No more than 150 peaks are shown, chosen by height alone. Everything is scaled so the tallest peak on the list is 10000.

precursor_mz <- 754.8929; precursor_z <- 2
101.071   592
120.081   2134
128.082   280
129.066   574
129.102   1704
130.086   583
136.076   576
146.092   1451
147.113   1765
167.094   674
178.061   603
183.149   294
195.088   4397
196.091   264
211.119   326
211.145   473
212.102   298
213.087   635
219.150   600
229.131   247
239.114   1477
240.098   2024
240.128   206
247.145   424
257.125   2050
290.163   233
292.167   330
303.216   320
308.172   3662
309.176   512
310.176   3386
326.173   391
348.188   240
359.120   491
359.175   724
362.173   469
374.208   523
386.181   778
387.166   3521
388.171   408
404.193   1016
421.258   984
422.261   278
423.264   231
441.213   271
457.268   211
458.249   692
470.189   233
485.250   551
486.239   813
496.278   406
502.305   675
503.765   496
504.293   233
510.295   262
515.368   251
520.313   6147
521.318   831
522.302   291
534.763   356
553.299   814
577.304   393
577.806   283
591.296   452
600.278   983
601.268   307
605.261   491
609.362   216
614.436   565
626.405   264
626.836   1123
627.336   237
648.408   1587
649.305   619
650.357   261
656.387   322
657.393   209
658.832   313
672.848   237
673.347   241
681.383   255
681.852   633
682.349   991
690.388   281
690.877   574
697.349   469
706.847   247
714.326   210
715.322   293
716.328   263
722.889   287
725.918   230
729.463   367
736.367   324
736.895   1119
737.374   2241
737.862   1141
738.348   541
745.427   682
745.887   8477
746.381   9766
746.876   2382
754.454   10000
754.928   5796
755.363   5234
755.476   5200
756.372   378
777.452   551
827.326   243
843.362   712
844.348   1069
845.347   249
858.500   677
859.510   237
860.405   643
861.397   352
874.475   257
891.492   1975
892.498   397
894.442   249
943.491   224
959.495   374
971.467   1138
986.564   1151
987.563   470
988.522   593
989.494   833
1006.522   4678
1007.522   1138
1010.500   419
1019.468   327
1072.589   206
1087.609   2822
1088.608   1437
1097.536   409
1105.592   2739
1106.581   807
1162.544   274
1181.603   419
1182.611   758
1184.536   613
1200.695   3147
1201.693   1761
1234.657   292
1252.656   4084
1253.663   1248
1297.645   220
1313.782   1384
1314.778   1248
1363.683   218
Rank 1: QQFVDNEKPIYK
ID confidence: 99%
Modified residues: none | Chemical formula: C69H105N17O21 | Calculated monoisotopic mass: 1507.7671 Da | Cleavages seen: 9 of 11 | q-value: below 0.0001 | Protein: Cytochrome c domain-containing protein (Celly_0453, F0R9G6) | Taxon: Cellulophaga lytica | Residues the ladder does not order: P9-I10
Assigned peaks: 746.381 prec-17^2, 745.887 prec-18^2, 520.313 y4, 1006.522 y8, 1252.656 y10, 387.166 b3-17, 310.176 y2, 1105.592 y9, 120.081 immonium F, 257.125 b2, 240.098 b2-17, 891.492 y7, 147.113 y1, 129.102 y1-18, 648.408 y5, 239.114 b2-18, 1253.663 y10 isotope, 971.467 b8-18, 1007.522 y8 isotope, 626.836 y10^2, 844.348 b7-17, 404.193 b3, 682.349 y11-17^2, 600.278 b5-18, 989.494 y8-17, 521.318 y4 isotope, 553.299 y9^2, 486.239 b4-17, 386.181 b3-18, 843.362 b7-18, 502.305 y4-18, 681.852 y11-18^2, 219.150 FV-28 internal, 101.071 a1, 130.086 y1-17, 136.076 immonium Y, 485.250 b4-18, 777.452 y6, 374.208 PIY internal, 503.765 y8^2, 359.120 DNE internal, 211.145 PI internal, 362.173 FVD internal, 591.296 b10-18^2, 247.145 FV internal, 1181.603 b10-18, 388.171 b3-17 isotope, 892.498 y7 isotope, 534.763 b9-18^2, 292.167 y2-18, 601.268 b5-17, 183.149 PI-28 internal, 1234.657 y10-18, 874.475 y7-17, 845.347 b7-17 isotope, 229.131 a2, 627.336 y10^2 isotope, 1363.683 y11-17, 714.326 b6-18

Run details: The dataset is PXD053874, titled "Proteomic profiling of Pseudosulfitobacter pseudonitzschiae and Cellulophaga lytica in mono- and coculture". Organisms in this study: Cellulophaga lytica and Pseudosulfitobacter pseudonitzschiae. The sample: material: cells from agar colonies; medium: RMAR agar (1.2% agar). The proteins were cleaved with trypsin. Peptides were fragmented with HCD and the spectra were recorded on Orbitrap Exploris 480.